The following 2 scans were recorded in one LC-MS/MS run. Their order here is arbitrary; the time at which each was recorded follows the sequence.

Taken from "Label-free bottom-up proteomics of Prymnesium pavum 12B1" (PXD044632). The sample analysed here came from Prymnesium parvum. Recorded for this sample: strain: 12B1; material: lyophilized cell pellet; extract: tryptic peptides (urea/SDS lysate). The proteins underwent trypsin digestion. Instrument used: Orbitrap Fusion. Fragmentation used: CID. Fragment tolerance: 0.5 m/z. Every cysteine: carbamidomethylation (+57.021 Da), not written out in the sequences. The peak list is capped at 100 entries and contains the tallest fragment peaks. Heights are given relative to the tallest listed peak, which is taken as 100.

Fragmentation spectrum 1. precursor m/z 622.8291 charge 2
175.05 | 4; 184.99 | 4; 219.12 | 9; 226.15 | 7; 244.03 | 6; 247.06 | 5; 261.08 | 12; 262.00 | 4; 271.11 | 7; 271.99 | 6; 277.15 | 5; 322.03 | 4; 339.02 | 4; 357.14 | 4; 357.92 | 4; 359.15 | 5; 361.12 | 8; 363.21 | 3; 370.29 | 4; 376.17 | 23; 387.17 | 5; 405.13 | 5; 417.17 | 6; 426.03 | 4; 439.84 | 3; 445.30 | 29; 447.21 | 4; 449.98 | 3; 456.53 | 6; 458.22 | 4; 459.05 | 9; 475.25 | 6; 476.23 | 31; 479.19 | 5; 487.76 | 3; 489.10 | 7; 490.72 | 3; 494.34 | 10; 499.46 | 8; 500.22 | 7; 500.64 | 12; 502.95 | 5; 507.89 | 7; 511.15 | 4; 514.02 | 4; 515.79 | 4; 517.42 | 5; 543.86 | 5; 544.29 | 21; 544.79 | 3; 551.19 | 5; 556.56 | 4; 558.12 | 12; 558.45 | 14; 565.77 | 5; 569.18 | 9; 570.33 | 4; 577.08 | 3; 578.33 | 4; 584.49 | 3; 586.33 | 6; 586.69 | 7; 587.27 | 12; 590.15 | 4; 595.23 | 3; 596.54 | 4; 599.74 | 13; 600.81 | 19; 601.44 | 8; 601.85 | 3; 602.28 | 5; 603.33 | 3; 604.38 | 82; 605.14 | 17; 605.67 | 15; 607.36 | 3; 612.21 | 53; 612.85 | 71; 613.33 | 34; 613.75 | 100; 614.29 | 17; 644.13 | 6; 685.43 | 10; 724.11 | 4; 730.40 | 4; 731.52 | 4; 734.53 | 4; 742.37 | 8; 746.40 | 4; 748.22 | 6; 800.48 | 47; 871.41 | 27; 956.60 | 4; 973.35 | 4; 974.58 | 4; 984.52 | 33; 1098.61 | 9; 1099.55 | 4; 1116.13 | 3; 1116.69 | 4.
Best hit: RNVESVDAINK (very high, 99%)
Labelled peaks:
- y2, 261.08
- b2, 271.11
- b3, 370.29
- y4, 445.30
- b4, 499.46
- b5, 586.33
- precursor-H2O++, 613.75
- b6, 685.43
- y7, 746.40
- b7, 800.48
- b8, 871.41
- y9, 974.58
- b9, 984.52
- b10, 1098.61
- b10 13C, 1099.55
Eluted at 27.4 min

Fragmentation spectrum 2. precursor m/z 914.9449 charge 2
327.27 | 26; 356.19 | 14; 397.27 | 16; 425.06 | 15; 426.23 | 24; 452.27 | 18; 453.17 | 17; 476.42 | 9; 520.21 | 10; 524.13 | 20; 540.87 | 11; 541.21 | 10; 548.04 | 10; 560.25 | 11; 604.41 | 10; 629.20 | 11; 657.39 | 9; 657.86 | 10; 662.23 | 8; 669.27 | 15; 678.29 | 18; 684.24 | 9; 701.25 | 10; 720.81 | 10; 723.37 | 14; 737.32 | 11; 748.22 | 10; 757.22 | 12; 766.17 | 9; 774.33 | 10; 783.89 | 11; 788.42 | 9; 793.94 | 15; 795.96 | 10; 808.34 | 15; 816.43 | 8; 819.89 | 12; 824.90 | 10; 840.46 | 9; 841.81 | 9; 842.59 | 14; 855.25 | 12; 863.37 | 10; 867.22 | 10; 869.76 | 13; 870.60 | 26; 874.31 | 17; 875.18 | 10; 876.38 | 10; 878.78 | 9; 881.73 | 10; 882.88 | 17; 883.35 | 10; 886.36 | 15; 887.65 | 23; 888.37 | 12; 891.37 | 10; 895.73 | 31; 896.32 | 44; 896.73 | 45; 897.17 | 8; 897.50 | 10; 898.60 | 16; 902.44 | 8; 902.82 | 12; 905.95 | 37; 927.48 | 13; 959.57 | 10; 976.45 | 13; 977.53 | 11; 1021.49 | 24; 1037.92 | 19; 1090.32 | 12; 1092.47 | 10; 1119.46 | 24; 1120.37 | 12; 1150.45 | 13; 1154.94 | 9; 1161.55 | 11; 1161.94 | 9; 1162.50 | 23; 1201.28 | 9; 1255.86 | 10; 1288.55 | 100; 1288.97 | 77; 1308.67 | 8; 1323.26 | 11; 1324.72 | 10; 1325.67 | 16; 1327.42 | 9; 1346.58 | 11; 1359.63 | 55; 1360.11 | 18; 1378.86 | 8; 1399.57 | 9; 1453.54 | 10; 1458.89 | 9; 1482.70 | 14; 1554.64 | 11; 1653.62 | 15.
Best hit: GGQGAVAPAVSDEDVELSK (very high, 99%)
Labelled peaks:
- b6-H2O, 452.27
- y4, 476.42
- b7, 541.21
- b11, 895.73
- precursor-H2O++, 905.95
- y9, 1021.49
- y12, 1288.55
- y13, 1359.63
- y14, 1458.89
- b16, 1482.70
Eluted at 65.5 min